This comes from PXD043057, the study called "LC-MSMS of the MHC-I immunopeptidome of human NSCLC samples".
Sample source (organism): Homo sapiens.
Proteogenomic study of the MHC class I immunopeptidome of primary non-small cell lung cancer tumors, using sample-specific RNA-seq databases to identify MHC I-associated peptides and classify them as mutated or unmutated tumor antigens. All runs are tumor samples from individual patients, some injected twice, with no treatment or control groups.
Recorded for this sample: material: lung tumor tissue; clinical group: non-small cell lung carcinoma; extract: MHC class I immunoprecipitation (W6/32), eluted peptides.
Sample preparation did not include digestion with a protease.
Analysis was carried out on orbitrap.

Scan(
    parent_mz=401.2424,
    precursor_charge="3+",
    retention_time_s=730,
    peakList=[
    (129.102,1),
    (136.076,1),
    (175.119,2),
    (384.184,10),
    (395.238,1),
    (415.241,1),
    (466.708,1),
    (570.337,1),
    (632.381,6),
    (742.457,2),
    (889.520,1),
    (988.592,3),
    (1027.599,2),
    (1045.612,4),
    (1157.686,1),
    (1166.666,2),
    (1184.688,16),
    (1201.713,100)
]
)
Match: GRVKESITRR
ID confidence: 0.90
Competing matches: -
Modified residues: none
Monoisotopic mass: 1200.7051 Da
Bonds covered: 4 of 9
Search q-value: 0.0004
From protein: Filamin-A (FLNA, P21333)
Organism: Homo sapiens
Order not fixed by the main ion series: G1-R2, K4-E5, S6-R9
Assignments: 175.119: y1, 395.238: prec-H2O+++, 415.241: y3-NH3, 570.337: b5, 632.381: y5, 889.520: y7, 988.592: y8, 1027.599: b9, 1201.713: prec